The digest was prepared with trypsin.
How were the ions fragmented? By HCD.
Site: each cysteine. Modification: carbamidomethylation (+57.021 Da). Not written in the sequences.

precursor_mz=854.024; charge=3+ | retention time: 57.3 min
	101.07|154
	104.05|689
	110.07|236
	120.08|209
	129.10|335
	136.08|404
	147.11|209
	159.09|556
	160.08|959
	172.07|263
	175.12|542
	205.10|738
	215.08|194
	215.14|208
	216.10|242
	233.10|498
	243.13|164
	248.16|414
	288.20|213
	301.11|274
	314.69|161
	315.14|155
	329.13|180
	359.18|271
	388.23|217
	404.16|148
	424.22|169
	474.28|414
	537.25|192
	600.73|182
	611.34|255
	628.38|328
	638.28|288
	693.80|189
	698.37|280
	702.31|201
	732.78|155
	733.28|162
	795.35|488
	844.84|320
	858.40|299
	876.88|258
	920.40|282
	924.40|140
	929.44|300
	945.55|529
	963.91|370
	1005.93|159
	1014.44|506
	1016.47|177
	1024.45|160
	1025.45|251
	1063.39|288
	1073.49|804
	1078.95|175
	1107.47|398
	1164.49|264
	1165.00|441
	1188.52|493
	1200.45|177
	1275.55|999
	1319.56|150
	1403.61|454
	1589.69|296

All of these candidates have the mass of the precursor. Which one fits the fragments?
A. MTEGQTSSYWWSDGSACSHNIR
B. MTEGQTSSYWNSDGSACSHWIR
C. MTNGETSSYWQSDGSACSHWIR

The answer is C. Matched b and y ions stand at 4 for A, 15 for B and 26 for C.

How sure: 99%
Ion assignments:
175.12	y1+
288.20	y2+
474.28	y3+
611.34	y4+
698.37	y5+
858.40	y6+
929.44	y7+
1016.47	y8+
1073.49	y9+
537.25	y9++
1188.52	y10+
1275.55	y11+
638.28	y11++
1403.61	y12+
702.31	y12++
1589.69	y13+
795.35	y13++
876.88	y14++
920.40	y15++
963.91	y16++
1014.44	y17++
1078.95	y18++
1107.47	y19++
1164.49	y20++
233.10	b2+
404.16	b4+
693.80	y12-NH3++
1005.93	y17-NH3++
215.08	b2-H2O+
329.13	b3-H2O+
205.10	a2+
172.07	int NG
216.10	int TN
301.11	int NGE
315.14	int WQ
101.07	Imm-Q
104.05	Imm-M
110.07	Imm-H
136.08	Imm-Y
159.09	Imm-W
1165.00	y20++ iso1